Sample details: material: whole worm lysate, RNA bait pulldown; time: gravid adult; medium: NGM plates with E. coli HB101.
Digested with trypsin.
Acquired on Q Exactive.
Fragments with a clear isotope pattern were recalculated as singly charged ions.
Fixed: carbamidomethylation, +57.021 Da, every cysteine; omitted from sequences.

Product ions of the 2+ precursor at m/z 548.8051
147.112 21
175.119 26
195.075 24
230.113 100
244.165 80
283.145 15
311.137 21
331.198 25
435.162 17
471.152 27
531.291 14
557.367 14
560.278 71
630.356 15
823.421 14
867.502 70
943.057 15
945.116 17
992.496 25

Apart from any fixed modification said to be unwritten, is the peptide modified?
None to report.

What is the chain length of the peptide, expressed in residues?
Residues: 9.

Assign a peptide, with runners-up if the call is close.
TQYFLLSPK (prob. 99%)

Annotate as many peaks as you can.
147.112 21 y1
175.119 26 ?
195.075 24 ?
230.113 100 b2
244.165 80 y2
283.145 15 int. YF-CO
311.137 21 int. YF
331.198 25 y3
435.162 17 ?
471.152 27 ?
531.291 14 ?
557.367 14 y5
560.278 71 ?
630.356 15 ?
823.421 14 ?
867.502 70 y7
943.057 15 ?
945.116 17 ?
992.496 25 ?

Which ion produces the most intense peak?
You are looking at b2 at m/z 230.113, which corresponds to the first 2 residues (TQ), charge 1+.

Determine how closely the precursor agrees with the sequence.
Using the theoretical m/z of 548.8055, one obtains an error of -0.7 ppm.

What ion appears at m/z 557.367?
m/z 557.367: y5, the last 5 residues (LLSPK), charge 1+.